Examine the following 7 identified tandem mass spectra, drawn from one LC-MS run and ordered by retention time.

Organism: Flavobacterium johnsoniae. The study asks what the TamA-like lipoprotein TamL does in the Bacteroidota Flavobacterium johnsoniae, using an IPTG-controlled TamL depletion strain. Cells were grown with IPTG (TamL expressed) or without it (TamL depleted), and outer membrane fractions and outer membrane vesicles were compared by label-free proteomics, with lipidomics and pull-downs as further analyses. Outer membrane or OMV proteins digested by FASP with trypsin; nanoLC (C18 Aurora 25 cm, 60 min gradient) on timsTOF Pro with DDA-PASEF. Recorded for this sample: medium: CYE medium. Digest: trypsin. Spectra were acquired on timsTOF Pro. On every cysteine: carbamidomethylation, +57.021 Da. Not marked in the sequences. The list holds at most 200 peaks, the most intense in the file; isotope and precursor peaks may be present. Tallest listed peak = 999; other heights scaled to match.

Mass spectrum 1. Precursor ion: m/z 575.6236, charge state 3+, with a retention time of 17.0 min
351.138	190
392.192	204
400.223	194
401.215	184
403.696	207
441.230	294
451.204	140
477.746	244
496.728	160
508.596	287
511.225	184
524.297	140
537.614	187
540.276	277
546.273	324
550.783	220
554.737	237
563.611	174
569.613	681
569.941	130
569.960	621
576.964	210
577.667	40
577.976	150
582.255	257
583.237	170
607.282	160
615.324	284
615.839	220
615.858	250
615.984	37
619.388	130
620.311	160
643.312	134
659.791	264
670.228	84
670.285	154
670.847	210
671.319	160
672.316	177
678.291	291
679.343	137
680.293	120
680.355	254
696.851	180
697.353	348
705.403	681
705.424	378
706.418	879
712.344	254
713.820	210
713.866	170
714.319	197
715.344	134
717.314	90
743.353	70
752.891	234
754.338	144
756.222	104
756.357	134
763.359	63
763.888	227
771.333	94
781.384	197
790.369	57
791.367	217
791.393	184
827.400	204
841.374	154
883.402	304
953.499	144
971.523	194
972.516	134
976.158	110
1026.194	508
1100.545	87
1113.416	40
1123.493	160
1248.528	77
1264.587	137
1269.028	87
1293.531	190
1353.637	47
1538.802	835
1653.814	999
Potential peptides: {"ADYFKEEHSTELKK": 0.90}
Peaks accounted for: y13 = 1653.814, y12 = 1538.802, parent-H2O^3 = 569.613, y6 = 705.424, b7 = 883.402, y8-NH3^2 = 477.746, y9^2 = 550.783, y13^2 = 827.400, y8 = 971.523, b5-H2O = 607.282, b6 = 754.338, y8-H2O = 953.499, b12-NH3^2 = 717.314, y9 = 1100.545

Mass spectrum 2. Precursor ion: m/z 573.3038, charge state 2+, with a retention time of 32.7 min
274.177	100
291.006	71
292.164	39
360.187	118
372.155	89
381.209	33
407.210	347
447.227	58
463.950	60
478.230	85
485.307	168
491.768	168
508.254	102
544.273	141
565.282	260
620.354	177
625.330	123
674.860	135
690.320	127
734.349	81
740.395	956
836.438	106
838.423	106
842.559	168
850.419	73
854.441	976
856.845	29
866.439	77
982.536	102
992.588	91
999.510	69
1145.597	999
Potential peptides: {"YKNPVYSFK": 0.99}
Peaks accounted for: parent = 1145.597, y7 = 854.441, y6 = 740.395, y8^2 = 491.768, y4 = 544.273, y5-H2O = 625.330, y7-H2O = 836.438, y8 = 982.536, b8 = 999.510, b2 = 292.164, y3 = 381.209

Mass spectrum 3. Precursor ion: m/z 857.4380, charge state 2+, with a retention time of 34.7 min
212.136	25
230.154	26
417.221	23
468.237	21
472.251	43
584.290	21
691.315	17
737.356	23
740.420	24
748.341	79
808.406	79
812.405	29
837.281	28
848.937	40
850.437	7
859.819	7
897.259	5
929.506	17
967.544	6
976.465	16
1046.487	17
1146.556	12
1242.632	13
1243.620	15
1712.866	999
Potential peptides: {"TKNQPVANIGEAMQGR": 0.90}
Peaks accounted for: y7 = 748.341, b4 = 472.251, parent-NH3^2 = 848.937, b2 = 230.154, b2-H2O = 212.136, y10 = 1046.487, y6 = 691.315, y12 = 1242.632

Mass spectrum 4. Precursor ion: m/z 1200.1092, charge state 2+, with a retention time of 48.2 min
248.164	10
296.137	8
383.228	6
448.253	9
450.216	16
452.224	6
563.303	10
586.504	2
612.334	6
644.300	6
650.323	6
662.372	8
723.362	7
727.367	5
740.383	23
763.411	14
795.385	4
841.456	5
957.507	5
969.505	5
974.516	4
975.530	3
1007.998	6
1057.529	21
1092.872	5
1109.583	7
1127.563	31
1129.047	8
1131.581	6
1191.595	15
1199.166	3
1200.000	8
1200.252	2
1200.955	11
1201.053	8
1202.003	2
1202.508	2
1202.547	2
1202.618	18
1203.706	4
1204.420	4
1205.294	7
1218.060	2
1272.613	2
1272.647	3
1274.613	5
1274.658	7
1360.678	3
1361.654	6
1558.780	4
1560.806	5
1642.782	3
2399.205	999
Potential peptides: {"TPSVVQQTQASPSNPNTVLSDTK": 0.90}
Peaks accounted for: b11 = 1127.563, b7 = 740.383, y20^2 = 1057.529, y4 = 450.216, parent-NH3^2 = 1191.595, y7 = 763.411, y5 = 563.303, y2 = 248.164, y6 = 662.372, b7-NH3 = 723.362, y19^2 = 1007.998, b6 = 612.334, b9 = 969.505, y9 = 974.516, y15 = 1558.780, y12 = 1272.647, y16-NH3 = 1642.782

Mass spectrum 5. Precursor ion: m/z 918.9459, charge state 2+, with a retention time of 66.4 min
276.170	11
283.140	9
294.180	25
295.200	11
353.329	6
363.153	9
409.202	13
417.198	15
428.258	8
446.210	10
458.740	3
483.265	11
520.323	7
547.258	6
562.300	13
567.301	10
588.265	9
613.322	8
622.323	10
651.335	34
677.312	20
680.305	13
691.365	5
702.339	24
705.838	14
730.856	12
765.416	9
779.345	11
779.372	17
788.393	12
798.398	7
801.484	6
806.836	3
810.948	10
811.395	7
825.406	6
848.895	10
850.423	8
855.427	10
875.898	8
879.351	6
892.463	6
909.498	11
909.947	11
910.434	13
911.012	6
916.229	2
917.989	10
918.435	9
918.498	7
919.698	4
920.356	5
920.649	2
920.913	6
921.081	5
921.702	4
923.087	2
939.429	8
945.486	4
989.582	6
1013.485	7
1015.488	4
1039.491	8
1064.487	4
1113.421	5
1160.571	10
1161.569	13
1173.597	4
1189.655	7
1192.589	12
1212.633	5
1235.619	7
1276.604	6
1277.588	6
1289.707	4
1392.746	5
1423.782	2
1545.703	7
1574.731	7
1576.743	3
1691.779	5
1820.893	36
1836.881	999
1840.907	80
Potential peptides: {"VYNGKDFNTFEIDFK": 0.90}
Peaks accounted for: parent = 1836.881, y5 = 651.335, y2 = 294.180, y11^2 = 702.339, b6 = 677.312, y13-NH3^2 = 779.372, b12-H2O^2 = 705.838, y9 13C = 1161.569, b5 = 562.300, y3 = 409.202, parent-NH3^2 = 910.434, y12^2 = 730.856, parent-H2O^2 = 909.947, y2-H2O = 276.170, y9 = 1160.571, b9 = 1039.491, y6 = 798.398, y8 = 1013.485, y13 = 1574.731

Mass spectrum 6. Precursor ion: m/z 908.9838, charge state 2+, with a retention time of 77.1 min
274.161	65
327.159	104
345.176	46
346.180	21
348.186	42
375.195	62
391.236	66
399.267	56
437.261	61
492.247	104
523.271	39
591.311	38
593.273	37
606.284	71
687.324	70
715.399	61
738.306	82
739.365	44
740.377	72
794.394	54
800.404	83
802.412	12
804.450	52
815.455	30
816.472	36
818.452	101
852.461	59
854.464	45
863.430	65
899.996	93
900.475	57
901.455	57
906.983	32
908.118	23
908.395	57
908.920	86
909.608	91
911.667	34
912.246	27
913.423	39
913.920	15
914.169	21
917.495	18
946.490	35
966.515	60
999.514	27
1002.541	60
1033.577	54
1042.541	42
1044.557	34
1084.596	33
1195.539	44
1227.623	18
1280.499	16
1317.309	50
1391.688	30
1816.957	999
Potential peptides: {"VFTDKNIFLNFSFPK": 0.90}
Peaks accounted for: parent = 1816.957, b7 = 818.452, parent-H2O^2 = 899.996, y3 = 391.236, y7 = 852.461, parent-NH3^2 = 900.475, y6 = 739.365, b3 = 348.186, b5 = 591.311, y8 = 999.514

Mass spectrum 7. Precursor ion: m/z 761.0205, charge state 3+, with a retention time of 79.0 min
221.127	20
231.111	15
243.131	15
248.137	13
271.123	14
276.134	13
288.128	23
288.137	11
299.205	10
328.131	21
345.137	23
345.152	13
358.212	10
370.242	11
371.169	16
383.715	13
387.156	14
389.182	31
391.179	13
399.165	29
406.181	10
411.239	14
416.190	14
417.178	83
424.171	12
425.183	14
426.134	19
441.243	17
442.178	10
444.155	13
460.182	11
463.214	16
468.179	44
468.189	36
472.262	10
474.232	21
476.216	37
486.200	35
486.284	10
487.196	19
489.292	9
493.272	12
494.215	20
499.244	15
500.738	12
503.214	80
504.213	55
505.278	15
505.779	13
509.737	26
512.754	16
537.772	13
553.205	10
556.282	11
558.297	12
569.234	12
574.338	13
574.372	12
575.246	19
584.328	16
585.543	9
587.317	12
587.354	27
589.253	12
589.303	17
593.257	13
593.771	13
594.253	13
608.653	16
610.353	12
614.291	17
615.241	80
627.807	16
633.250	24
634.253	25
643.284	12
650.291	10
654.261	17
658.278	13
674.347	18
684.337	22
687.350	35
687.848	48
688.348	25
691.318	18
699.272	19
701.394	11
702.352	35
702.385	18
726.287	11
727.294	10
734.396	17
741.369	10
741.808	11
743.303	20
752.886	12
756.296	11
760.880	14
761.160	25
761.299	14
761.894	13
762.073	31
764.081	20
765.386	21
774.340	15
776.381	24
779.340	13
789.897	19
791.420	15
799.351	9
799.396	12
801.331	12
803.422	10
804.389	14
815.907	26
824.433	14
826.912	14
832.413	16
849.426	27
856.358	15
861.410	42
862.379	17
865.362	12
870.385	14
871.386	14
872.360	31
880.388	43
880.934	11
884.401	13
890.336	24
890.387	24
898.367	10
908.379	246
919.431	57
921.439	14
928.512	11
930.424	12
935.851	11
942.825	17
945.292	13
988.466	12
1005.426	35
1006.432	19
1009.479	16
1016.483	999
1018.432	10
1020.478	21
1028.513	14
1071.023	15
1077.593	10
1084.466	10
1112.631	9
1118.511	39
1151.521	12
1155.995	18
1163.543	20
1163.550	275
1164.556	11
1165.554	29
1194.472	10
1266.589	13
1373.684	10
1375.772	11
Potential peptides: {"[Gln->pyro-Glu]-QGFTSEQFPIFPGCENLQAK": 0.90}
Peaks accounted for: y9 = 1016.483, y10 = 1163.550, b8 = 908.379, b4 = 417.178, b6-H2O = 615.241, y8 = 919.431, y12^2 13C = 687.848, a8 = 880.388, b10 = 1118.511, b5-H2O = 486.200, y12^2 = 687.350, b9 = 1005.426, a4 = 389.182, b4-H2O = 399.165, y14-H2O^2 = 815.907, y12^2 13C2 = 688.348, b6 = 633.250, b7-H2O = 743.303, b9 13C = 1006.432, y6 = 702.385, int FPIF = 505.278, int QF = 276.134, int PGCE = 444.155, y10 13C = 1164.556, a3 = 288.137, int FPI = 358.212, y12 = 1373.684